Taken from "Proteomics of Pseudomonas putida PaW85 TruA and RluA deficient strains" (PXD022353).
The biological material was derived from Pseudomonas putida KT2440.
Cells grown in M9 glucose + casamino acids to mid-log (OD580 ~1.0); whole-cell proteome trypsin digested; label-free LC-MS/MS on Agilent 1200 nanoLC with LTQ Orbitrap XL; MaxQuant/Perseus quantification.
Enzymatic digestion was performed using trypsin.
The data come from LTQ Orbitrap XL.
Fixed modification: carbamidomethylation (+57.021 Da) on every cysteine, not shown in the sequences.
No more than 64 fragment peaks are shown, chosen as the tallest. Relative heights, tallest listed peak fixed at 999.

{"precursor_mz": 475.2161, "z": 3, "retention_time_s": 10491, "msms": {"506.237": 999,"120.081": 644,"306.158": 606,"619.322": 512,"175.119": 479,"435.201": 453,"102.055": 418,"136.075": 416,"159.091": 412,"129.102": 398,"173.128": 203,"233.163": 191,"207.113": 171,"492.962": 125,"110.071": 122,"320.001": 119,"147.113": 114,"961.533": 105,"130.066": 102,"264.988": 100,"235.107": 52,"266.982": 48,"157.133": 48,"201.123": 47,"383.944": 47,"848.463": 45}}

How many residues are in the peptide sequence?
11 residues.

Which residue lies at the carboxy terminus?
Arginine, symbol R.

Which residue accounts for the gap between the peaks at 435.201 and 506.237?
They sit 71.036 apart, and that matches alanine (A) (residue mass 71.037).

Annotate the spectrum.
175.119 y1; 306.158 y2; 435.201 y3; 506.237 y4; 619.322 y5; 102.055 immonium E; 159.091 immonium W

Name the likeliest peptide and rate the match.
1) QMWETELAEMR	very high